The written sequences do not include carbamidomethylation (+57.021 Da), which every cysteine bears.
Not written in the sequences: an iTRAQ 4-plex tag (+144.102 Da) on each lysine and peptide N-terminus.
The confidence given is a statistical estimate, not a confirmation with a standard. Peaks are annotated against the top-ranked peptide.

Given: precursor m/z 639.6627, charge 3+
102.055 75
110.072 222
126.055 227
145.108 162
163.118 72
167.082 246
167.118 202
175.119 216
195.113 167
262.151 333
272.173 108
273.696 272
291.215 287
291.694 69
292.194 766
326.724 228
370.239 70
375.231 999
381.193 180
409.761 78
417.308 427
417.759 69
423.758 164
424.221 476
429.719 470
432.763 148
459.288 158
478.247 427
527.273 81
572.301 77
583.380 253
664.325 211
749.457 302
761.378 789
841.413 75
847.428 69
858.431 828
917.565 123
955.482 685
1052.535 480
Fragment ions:
y1 +R	175.119
y2 +S	262.151
y6	664.325
y7 +P	761.378
y7²⁺	381.193
y8 +P	858.431
y8²⁺	429.719
y9 +P	955.482
y9²⁺	478.247
y10 +P	1052.535
b1 +K	417.308
b3-H3PO4	583.380
b3-H3PO4²⁺	292.194
b5-H2O	847.428
b5-H2O²⁺	424.221
b6-H3PO4²⁺	432.763
int(PP-CO)	167.118
int(PP)	195.113
immonium E	102.055
tag ion	145.108
Sequences that fit:
  KPS[Phospho]PSPPPPTATESR - very strong
Modified residues: phosphorylation on S3; Calculated mass: 1915.9648 Da; Precursor mass error: +0.8 ppm; Bond coverage: 8 of 14; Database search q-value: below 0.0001; Source protein: SWI/SNF complex subunit SMARCC1 (Smarcc1, P97496); Location: 325-339; Protein's organism: Mus musculus; Observed mass: 1915.966 Da; Residues the ladder does not order: P2-S5, T10-E13

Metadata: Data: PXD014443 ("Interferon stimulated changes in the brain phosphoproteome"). The sample under study is from Mus musculus. The sample: material: primary astrocytes; extract: singly phosphorylated peptides; fraction: 2. Proteins were cut into peptides with trypsin. Instrument of acquisition: Q Exactive.